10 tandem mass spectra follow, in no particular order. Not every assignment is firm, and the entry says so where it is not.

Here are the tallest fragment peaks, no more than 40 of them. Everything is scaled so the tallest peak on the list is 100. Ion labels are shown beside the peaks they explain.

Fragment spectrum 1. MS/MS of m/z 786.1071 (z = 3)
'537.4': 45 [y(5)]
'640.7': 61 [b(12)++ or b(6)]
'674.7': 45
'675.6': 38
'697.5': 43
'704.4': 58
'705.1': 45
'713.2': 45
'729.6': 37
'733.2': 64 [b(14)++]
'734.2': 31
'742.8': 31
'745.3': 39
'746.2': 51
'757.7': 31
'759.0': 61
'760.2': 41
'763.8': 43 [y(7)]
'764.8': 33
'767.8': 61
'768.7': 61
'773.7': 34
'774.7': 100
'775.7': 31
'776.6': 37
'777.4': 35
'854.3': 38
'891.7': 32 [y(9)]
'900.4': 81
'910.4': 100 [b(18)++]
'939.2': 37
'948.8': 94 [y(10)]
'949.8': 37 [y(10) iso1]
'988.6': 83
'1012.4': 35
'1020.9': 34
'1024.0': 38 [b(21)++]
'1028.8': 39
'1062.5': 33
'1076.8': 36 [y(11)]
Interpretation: SLEGRPEQVIGLQGGALLGVAYK as its M+1 isotope (0.55)

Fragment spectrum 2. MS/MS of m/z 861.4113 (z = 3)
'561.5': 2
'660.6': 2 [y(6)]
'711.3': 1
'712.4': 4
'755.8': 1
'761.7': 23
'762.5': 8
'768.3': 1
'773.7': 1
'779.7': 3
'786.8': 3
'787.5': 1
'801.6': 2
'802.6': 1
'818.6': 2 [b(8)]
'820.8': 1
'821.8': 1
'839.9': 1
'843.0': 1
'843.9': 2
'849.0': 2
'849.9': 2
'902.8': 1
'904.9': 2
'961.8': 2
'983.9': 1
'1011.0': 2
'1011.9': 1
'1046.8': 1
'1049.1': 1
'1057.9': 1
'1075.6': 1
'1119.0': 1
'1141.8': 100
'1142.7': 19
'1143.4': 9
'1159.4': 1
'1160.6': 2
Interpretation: TDTGAQMIDLNSTDSQEIVESVAR as its M+2 isotope (0.70) or TDTGAQMIDLN[Deamidated]STDSQEIVESVAR as its M+1 isotope (0.10) or TDTGAQMIDLNSTDSQ[Deamidated]EIVESVAR as its M+1 isotope (0.05)
The 1 Da shift has two readings: isotope or deamidation.

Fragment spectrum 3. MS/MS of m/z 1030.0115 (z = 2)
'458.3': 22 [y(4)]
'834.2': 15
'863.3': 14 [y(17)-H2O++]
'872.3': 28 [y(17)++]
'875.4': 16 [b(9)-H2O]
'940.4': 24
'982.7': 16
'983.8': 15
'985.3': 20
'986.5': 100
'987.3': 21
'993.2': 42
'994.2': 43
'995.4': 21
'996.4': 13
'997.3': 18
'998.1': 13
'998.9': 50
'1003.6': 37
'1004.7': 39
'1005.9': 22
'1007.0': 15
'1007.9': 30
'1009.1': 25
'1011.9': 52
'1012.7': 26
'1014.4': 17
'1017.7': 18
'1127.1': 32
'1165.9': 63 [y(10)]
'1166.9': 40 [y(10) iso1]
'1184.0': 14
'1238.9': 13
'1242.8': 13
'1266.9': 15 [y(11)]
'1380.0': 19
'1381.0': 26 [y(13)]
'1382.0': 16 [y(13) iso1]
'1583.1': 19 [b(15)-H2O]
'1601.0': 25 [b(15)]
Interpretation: WEFGSAGGTPQQQLIGPER as its M+1 isotope (0.65)

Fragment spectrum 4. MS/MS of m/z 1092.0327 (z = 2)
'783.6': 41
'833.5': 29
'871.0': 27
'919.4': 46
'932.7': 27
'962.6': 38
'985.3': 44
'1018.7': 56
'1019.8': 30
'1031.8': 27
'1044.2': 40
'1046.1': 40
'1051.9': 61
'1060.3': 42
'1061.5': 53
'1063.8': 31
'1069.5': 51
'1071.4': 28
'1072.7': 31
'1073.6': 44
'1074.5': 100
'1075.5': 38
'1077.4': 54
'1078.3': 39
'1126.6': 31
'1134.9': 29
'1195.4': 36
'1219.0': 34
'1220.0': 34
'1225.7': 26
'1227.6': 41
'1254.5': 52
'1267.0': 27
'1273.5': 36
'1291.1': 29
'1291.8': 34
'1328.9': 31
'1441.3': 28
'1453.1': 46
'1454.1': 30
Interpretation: no confident match

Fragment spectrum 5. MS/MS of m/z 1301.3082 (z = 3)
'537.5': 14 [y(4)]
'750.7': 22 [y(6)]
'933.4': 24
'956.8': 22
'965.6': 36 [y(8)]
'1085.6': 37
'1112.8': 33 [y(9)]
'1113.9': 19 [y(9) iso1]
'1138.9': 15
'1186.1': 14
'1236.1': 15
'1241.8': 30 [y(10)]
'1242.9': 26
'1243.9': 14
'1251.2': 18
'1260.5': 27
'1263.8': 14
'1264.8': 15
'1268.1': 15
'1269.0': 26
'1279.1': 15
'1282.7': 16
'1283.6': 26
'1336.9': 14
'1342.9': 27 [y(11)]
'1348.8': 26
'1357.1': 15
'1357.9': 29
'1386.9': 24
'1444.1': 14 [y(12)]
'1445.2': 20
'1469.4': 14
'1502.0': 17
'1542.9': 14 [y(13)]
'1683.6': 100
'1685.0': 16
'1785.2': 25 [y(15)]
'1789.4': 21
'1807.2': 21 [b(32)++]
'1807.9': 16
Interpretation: DLQEDKEPLFDSVETIGTVLEVTTEFSQNVTFNR as its M+1 isotope (0.90)
Order not shown by the fragments: D1-V19, L20-E21, S27-Q28, N29-V30, T31-F32, N33-R34

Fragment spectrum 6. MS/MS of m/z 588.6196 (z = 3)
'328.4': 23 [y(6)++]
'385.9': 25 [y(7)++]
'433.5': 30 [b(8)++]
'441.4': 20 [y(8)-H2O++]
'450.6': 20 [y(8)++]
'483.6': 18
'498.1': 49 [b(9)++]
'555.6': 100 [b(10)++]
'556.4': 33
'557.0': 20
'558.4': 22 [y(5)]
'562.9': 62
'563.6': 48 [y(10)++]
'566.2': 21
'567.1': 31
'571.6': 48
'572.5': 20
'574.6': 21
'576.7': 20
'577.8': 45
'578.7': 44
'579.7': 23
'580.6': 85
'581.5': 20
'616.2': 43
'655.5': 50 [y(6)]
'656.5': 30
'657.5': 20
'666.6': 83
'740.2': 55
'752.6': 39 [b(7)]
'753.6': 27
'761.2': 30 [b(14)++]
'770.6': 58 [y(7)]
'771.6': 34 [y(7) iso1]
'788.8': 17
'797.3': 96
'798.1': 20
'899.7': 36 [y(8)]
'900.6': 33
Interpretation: ISHEGDILEDPANEPK (0.80)

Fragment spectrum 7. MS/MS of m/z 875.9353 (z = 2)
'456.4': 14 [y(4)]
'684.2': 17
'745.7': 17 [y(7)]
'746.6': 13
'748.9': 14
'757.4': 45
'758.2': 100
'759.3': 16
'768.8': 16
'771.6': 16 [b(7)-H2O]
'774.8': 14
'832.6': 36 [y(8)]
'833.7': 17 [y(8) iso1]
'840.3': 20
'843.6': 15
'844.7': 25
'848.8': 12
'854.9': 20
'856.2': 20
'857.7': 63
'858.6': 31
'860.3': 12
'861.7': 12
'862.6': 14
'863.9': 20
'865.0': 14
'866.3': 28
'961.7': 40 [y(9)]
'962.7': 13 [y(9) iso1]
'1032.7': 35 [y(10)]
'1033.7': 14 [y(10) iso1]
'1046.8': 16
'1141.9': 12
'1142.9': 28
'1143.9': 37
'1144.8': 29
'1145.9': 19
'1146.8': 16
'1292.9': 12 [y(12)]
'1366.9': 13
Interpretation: ENLTM[Oxidation]LAESSSDPVLK as its M+1 isotope (0.90)
Order not shown by the fragments: E1-T4, M5-L6, S10-D12, P13-K16

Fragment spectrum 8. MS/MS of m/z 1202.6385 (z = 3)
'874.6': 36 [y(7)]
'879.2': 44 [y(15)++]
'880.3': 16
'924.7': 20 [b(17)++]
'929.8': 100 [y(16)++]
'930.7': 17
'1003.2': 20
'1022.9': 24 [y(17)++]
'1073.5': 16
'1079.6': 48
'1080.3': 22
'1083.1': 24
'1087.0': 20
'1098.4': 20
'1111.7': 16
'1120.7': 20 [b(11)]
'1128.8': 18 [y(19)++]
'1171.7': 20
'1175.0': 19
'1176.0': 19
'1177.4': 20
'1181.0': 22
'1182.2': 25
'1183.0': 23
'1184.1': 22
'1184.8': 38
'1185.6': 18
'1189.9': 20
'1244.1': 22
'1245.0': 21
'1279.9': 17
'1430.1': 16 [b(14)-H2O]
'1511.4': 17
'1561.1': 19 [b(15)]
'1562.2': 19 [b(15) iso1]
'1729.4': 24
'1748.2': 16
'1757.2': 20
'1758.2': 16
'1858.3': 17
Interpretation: LGSIPVQQLLAVEVLWTPQDENDALTENELLR as its M+2 isotope (0.30) or LGSIPVQQLLAVEVLWTPQDEN[Deamidated]DALTENELLR as its M+1 isotope (0.25)
The 1 Da shift has two readings: isotope or deamidation.

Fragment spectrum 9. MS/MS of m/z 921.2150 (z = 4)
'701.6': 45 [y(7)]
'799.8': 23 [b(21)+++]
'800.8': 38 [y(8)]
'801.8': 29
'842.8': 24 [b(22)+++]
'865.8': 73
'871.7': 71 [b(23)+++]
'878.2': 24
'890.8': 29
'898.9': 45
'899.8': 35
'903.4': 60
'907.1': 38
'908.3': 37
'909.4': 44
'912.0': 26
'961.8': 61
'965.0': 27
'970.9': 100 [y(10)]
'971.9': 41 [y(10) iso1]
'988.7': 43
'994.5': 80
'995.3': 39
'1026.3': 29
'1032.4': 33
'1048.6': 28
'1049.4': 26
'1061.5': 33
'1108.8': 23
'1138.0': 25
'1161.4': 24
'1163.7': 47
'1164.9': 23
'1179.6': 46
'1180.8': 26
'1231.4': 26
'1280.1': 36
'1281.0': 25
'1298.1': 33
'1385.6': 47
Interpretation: ENVEETKEESTTKEEM[Oxidation]LATEAESVGIVISAALVK as its M+1 isotope (0.55)

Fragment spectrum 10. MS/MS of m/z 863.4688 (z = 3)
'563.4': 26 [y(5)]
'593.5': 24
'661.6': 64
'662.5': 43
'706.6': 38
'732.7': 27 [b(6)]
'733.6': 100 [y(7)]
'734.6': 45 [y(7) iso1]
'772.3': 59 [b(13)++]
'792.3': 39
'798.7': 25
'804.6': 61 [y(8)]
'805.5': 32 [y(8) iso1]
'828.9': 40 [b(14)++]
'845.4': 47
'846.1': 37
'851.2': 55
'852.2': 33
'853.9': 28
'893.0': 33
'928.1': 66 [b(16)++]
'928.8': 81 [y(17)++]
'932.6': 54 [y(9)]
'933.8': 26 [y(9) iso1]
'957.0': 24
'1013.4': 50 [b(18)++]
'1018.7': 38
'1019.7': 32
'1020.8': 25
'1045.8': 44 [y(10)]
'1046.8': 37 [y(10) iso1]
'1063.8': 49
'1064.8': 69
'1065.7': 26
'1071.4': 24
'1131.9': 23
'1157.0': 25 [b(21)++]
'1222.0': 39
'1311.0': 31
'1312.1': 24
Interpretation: LTPEKYDVLLEQLLQAGIDTAEK as its M+1 isotope (0.65) or LTPEKYDVLLEQ[Deamidated]LLQAGIDTAEK (0.25)
The 1 Da shift has two readings: isotope or deamidation.

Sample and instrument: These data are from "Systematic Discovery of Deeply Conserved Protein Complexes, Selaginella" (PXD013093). The origin of the sample is Selaginella moellendorffii. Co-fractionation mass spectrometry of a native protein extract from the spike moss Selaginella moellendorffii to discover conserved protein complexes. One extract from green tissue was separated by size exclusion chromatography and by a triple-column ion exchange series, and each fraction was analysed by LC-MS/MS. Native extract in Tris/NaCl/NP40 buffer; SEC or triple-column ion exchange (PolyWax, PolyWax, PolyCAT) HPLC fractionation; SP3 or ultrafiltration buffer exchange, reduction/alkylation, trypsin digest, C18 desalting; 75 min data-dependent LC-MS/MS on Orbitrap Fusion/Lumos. Protein digestion was performed with trypsin. Analysis was carried out on Orbitrap Fusion Lumos. MS2 resolution: low (0.5 m/z tolerance).